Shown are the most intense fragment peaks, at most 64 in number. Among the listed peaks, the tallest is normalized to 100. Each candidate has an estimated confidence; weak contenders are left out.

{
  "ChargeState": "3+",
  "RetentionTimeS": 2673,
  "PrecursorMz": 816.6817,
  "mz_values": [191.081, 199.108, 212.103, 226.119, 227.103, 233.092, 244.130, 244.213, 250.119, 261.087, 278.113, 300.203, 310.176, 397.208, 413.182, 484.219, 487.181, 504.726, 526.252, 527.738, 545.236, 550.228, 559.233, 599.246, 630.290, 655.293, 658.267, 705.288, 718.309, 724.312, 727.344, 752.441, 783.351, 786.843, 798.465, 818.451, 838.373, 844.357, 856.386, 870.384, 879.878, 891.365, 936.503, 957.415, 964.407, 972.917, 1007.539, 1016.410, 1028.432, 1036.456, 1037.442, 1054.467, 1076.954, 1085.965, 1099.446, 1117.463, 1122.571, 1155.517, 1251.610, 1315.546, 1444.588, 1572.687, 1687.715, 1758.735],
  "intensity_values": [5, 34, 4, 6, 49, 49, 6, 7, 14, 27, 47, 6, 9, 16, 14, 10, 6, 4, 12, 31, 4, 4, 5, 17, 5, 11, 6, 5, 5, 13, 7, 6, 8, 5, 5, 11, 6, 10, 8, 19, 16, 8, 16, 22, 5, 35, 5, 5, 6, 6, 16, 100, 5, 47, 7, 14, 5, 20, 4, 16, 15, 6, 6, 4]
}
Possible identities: {"YNPEWADKEC(+57.02)TPSSQEESYK": 0.99}
Modifications: carbamidomethylation on C10 | Chemical formula: C105H150N26O40S | Error: +0.4 ppm | Share of listed intensity explained: 77% | Backbone bonds with an ion: 17 of 19 | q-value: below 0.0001 | Precursor neutral mass: 2447.023 Da
Fragment matches:
mz,ion
310.176,y(2) +YK
397.208,y(3) +S
199.108,y(3)²⁺
526.252,y(4) +E
655.293,y(5) +E
783.351,y(6) +Q
870.384,y(7) +S
957.415,y(8) +S
1054.467,y(9) +P
527.738,y(9)²⁺
1155.517,y(10) +T
1315.546,y(11) +C(+57.02)
1444.588,y(12) +E
1572.687,y(13) +K
786.843,y(13)²⁺
1687.715,y(14) +D
844.357,y(14)²⁺
1758.735,y(15) +A
879.878,y(15)²⁺
972.917,y(16)²⁺ +W
1037.442,y(17)²⁺ +E
1085.965,y(18)²⁺ +P
724.312,y(18)³⁺
278.113,b(2) +YN
1036.456,y(9)-H2O
964.407,y(16)-NH3²⁺
1028.432,y(17)-H2O²⁺
1076.954,y(18)-H2O²⁺
261.087,b(2)-NH3
487.181,b(4)-NH3
250.119,a(2)
212.103,internal NP
227.103,internal PE
244.130,internal DK
413.182,internal PEW
484.219,internal PEWA
599.246,internal PEWAD
658.267,internal PSSQEE
727.344,internal PEWADK
Further peaks fit a co-eluting peptide: M(+15.99)SM(+15.99)EDAPTVEYVTK, 2+, precursor 816.86. Ions: y(8) 936.503, y(9) 1007.539, y(10) 1122.571, y(11) 1251.610

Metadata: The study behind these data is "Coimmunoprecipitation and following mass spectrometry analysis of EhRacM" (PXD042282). The sample analysed here came from Entamoeba histolytica HM-1:IMSS. Sample details: strain: HM-1:IMSS; material: trophozoites; genotype: empty vector (pEhEx-HA mock); treatment: DSP crosslinking; medium: BIS medium; extract: anti-HA co-immunoprecipitation eluate. enzyme=trypsin. Spectrometer: Orbitrap Fusion Lumos.